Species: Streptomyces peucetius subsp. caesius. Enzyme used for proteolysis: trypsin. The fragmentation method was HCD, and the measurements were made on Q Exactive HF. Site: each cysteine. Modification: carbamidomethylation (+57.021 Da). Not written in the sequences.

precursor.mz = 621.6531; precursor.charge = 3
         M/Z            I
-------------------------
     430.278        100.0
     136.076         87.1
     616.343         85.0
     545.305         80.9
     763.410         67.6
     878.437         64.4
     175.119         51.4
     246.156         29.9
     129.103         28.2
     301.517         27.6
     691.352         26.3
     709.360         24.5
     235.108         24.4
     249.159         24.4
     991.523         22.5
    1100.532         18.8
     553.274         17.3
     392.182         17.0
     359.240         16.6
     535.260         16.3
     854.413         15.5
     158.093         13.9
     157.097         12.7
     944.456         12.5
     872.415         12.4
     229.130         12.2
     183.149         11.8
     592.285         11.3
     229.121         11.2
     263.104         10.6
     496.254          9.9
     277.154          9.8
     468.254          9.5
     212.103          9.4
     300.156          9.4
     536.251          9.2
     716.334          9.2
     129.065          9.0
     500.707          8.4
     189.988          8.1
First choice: GVGPGGQGVYLDFADALAR
ID confidence: firm, 99%
Modifications: none; Error: +2.8 ppm; Bond coverage: 12 of 18; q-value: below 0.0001
Fragment annotation: 129.103 a2; 136.076 immonium Y; 157.097 b2; 158.093 y1-17; 175.119 y1; 212.103 int. GPG; 229.121 int. LD; 229.130 y2-17; 235.108 int. DF-28; 246.156 y2; 249.159 int. YL-28; 263.104 int. DF; 277.154 int. YL; 300.156 int. DAL; 359.240 y3; 392.182 int. YLD; 430.278 y4; 496.254 int. PGGQGV; 535.260 b7-18; 536.251 b7-17; 545.305 y5; 553.274 b7; 592.285 b8-18; 616.343 y6; 691.352 b9-18; 709.360 b9; 763.410 y7; 854.413 b10-18; 878.437 y8; 991.523 y9; 1100.532 b12